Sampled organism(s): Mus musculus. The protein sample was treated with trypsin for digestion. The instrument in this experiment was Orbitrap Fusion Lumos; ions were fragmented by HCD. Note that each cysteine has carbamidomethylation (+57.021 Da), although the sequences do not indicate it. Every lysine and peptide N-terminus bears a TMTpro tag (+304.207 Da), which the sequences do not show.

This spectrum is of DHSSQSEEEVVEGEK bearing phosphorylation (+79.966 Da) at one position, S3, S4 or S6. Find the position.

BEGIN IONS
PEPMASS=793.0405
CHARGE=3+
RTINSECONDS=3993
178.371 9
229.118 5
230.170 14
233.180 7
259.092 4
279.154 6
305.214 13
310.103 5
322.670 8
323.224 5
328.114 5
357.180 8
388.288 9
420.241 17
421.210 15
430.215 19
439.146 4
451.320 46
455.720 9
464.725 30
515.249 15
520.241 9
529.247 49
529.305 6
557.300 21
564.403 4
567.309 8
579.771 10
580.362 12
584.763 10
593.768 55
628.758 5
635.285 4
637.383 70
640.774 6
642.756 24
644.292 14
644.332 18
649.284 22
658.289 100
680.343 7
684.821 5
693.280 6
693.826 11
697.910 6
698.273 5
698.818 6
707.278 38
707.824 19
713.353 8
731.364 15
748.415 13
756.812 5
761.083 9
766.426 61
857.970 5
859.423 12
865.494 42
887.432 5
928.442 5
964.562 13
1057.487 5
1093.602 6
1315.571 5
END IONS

Compatible with b5++ at 430.215, b4 at 731.364 and b5 at 859.423: S6. Not compatible: S4. Evidence: b5++ at 430.215, b3 at 644.332 and b4 at 731.364. Fits S6. Does not fit S3. Site: S6. Peptide: DHSSQS[Phospho]EEEVVEGEK.

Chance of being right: 98%
Marked peaks:
- 229.118: int(EV)
- 259.092: int(EE)
- 279.154: b2++
- 305.214: cleaved tag
- 322.670: b3++
- 357.180: b4-H2O++
- 420.241: b1
- 421.210: b5-H2O++
- 430.215: b5++
- 451.320: y1
- 464.725: b6-H3PO4++
- 529.247: b7-H3PO4++
- 529.305: a2
- 557.300: b2
- 580.362: y2
- 593.768: b8-H3PO4++
- 637.383: y3
- 642.756: b8++
- 644.332: b3
- 658.289: b9-H3PO4++
- 698.273: b9-H2O++
- 707.278: b9++
- 707.824: b10-H3PO4++
- 713.353: b4-H2O
- 731.364: b4
- 748.415: y4-H2O
- 756.812: b10++
- 766.426: y4
- 859.423: b5
- 865.494: y5
- 928.442: b6-H3PO4
- 964.562: y6
- 1057.487: b7-H3PO4
- 1093.602: y7
- 1315.571: b9-H3PO4